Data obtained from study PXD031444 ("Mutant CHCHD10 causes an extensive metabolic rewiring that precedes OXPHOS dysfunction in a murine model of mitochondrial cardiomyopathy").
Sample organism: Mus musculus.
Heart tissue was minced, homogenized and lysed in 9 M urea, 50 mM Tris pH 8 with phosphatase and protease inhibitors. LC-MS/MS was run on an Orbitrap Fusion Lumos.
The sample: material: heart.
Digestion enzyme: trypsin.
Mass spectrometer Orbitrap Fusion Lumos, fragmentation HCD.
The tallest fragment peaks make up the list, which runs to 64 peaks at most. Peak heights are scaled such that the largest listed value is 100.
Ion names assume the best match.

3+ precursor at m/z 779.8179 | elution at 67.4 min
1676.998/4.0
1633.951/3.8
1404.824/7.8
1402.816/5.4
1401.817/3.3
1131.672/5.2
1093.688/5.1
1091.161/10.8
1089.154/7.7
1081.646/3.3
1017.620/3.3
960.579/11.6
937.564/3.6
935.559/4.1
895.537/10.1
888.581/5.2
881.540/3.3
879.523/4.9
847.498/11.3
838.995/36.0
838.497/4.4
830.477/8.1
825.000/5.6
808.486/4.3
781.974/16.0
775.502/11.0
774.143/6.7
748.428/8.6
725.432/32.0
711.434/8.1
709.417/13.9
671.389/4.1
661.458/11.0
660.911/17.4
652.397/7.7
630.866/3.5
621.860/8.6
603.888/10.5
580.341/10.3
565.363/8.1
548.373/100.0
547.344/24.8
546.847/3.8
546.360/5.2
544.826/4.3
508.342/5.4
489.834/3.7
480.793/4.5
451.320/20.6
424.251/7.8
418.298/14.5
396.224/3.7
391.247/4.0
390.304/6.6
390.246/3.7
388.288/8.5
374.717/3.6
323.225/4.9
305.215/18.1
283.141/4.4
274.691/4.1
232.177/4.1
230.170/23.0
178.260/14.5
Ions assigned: y1 +K(+304.21) = 451.320 | y2 +P = 548.373 | y2 2+ = 274.691 | y3 +L = 661.458 | y4 +N = 775.502 | y5 +L = 888.581 | y6 +E = 1017.620 | y7 +N = 1131.672 | y11 2+ = 960.579 | b1 +(+304.21)-I = 418.298 | b2 +Q = 546.360 | b3 2+ +K(+304.21) = 489.834 | b4 +D = 1093.688 | b4 2+ = 547.344 | b5 2+ +I = 603.888 | b6 2+ +N = 660.911 | b7 2+ +E = 725.432 | b8 2+ +L = 781.974 | b9 +N = 1676.998 | b9 2+ = 838.995 | b10 2+ +L = 895.537 | y9-H2O 2+ = 671.389 | b6-NH3 2+ = 652.397 | b9-NH3 2+ = 830.477 | b11-NH3 2+ = 935.559 | a1 = 390.304 | precursor-NH3 3+ = 774.143 | intact tag = 305.215
Candidate sequences:
1. (+304.21)-IQK(+304.21)DINELNLPK(+304.21) | confident, 99%
Modified residues: a TMTpro tag on the N-terminus, a TMTpro tag on K3 and a TMTpro tag on K12
Monoisotopic mass: 2336.4249 Da
Source protein: NEDD8-conjugating enzyme Ubc12 (Ube2m, P61082)
Neutral mass: 2336.432 Da
Order taken from the database: none